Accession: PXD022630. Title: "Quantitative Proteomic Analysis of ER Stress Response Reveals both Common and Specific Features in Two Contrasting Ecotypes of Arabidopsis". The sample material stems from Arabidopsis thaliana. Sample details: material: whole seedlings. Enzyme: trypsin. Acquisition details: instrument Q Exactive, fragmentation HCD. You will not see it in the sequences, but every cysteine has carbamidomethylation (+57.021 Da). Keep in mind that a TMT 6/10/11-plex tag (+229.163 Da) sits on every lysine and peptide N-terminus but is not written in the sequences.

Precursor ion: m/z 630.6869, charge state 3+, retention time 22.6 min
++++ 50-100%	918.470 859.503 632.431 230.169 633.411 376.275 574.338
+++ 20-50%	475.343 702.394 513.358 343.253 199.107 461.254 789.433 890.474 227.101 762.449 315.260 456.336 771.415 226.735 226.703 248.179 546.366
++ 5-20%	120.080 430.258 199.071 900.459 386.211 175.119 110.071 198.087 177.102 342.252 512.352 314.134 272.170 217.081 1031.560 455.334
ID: GSSLQSEIPESAVK, probability 99%
Modified residues: only the fixed ones | Explained intensity: 66% | Bonds covered: 10 of 13 | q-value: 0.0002 | Measured neutral mass: 1889.039 Da
Peak labels: 199.071 -> internal SE-H2O | 199.107 -> internal PE-CO | 217.081 -> internal SE | 227.101 -> internal PE | 230.169 -> whole tag | 314.134 -> internal PES | 376.275 -> y1 | 430.258 -> y6^2 | 461.254 -> b3 | 475.343 -> y2 | 574.338 -> b4 | 633.411 -> y4 | 702.394 -> b5 | 762.449 -> y5 | 771.415 -> b6-H2O | 789.433 -> b6 | 859.503 -> y6 | 890.474 -> a7 | 900.459 -> b7-H2O | 918.470 -> b7 | 1031.560 -> b8